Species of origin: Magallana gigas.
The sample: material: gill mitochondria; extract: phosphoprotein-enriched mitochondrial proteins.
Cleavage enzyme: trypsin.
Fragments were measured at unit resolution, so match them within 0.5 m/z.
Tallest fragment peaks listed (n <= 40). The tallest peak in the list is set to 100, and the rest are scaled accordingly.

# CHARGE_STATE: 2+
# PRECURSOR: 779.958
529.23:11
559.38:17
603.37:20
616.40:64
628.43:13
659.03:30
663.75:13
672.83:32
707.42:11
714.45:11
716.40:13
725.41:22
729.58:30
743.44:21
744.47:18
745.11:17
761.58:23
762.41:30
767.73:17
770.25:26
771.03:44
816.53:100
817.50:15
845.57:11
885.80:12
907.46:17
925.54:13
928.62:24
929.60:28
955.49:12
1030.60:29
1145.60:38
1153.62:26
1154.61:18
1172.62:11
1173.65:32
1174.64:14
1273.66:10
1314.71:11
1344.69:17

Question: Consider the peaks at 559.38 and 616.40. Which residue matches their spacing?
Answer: They sit 57.02 apart, and that matches glycine (G) (residue mass 57.02).

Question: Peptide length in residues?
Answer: Length: 15 residues.

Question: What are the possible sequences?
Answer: TLAQDTISIGSLLVK
Reliability: confident, 99%
Could also be: n/a

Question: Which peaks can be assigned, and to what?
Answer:
| m/z | ion |
|---|---|
| 559.38 | y5 |
| 616.40 | y6 |
| 816.53 | y8 |
| 929.60 | y9 |
| 1030.60 | y10 |
| 1145.60 | y11 |
| 1273.66 | y12 |
| 1344.69 | y13 |
| 672.83 | y13²⁺ |
| 529.23 | b5 |
| 743.44 | b7 |
| 725.41 | b7-H2O |
| 925.54 | b9-H2O |
| 1172.62 | a12 |
| 729.58 | y7 or y14²⁺ |
| 771.03 | precursor-H2O²⁺ |
| 817.50 | y8 M+1 |

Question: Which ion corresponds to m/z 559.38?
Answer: What appears at m/z 559.38 is y5, namely the last 5 residues (SLLVK), charge 1+.